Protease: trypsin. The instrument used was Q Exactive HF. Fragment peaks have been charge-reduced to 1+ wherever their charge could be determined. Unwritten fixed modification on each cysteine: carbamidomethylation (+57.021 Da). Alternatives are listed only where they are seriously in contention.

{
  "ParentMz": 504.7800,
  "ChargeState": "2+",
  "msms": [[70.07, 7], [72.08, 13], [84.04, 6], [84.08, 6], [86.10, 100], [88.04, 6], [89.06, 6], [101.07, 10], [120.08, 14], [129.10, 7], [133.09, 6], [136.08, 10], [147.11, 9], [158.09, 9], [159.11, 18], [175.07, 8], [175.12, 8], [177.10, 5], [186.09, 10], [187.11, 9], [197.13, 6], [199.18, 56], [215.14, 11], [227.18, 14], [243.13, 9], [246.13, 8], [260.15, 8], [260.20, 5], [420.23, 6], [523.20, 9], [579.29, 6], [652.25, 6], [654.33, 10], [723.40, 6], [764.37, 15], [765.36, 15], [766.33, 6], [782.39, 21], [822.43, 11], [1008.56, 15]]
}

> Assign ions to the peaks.
147.11 [y1], 260.20 [y2], 420.23 [y3], 654.33 [y5], 782.39 [y6], 227.18 [b2], 129.10 [y1-H2O], 764.37 [y6-H2O], 765.36 [y6-NH3], 199.18 [a2], 84.04 [imm Q-NH3], 84.08 [imm K-NH3], 86.10 [imm L/I], 101.07 [imm Q], 120.08 [imm F]

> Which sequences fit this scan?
{"LIQSFCLK": "99%"}

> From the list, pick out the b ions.
b2.